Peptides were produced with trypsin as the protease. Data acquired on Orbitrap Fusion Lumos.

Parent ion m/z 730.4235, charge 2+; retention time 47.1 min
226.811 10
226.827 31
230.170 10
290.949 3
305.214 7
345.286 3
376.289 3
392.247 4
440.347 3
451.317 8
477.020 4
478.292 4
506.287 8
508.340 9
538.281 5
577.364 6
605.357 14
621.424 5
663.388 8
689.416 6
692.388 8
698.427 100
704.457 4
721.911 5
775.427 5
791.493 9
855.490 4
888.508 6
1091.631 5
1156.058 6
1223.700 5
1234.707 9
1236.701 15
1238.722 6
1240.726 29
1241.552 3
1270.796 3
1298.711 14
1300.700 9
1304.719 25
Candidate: [TMTpro]-SNVSM[Oxidation]LGK[TMTpro] (confidence 0.99)
Modified residues: a TMTpro tag on the N-terminus, oxidation on M5 and a TMTpro tag on K8
Elemental formula: C50[13C]14H112N12[15N]4O19S
Mass error: -2.5 ppm
Matched intensity: 49%
Residues the ladder does not order: none
What each peak is: 305.214: cleaved tag; 392.247: b1+; 451.317: y1+; 478.292: a2+; 506.287: b2+; 508.340: y2+; 577.364: a3+; 605.357: b3+; 621.424: y3+; 692.388: b4+; 698.427: precursor-CH4SO++; 704.457: y4-CH4SO+; 721.911: precursor-NH3++; 775.427: b5-CH4SO+; 791.493: y5-CH4SO+; 855.490: y5+; 888.508: b6-CH4SO+